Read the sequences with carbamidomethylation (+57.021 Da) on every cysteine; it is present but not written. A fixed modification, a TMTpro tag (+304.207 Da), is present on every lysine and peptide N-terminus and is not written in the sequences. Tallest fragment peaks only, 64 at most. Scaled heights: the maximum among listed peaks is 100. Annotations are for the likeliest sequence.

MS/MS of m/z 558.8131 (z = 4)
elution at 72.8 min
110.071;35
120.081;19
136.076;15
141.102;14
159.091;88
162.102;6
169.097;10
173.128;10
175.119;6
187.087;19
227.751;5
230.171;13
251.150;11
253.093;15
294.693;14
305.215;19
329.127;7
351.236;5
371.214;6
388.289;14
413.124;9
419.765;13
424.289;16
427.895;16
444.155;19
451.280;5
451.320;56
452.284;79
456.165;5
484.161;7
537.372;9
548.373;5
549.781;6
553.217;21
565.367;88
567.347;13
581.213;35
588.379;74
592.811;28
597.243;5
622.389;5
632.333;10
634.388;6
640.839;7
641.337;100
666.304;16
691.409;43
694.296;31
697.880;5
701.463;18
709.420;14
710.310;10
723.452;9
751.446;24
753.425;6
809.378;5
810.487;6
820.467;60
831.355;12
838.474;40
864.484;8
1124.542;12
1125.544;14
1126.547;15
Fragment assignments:
110.07 → imm(H)
120.08 → imm(F)
141.10 → int. PA-CO
159.09 → imm(W)
169.10 → int. PA
251.15 → int. HL
253.09 → int. DH
294.69 → y2^2+
305.22 → intact tag
329.13 → int. PAC
351.24 → y3^2+
413.12 → int. CDH
419.77 → y4^2+
424.29 → a1
427.90 → y8^3+
444.16 → int. PACD
451.32 → y1
452.28 → b1
484.16 → int. ACDH
537.37 → a2
565.37 → b2
581.21 → int. PACDH
588.38 → y2
592.81 → y7^2+
632.33 → y8-H2O^2+
641.34 → y8^2+
694.30 → int. PACDHL
697.88 → y9^2+
701.46 → y3
723.45 → a3
751.45 → b3
810.49 → a4
820.47 → b4-H2O
838.47 → b4
Possible peptides:
1. FLWSLPACDHLHK (confident)
Modified residues: only the fixed ones | Calculated monoisotopic mass: 2231.2171 Da | Error: +2.8 ppm | Intensity explained: 75% | Bond coverage: 10 of 12 | Protein: Homeobox protein SIX1 (SIX1, Q15475) | Residues: 33-45 | Residues whose order the peaks leave open: A7-D9

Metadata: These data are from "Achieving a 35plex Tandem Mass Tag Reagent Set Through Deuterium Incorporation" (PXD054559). Organism(s): Homo sapiens. Enzymatic digestion was performed using trypsin. MS2 fragmentation method: HCD.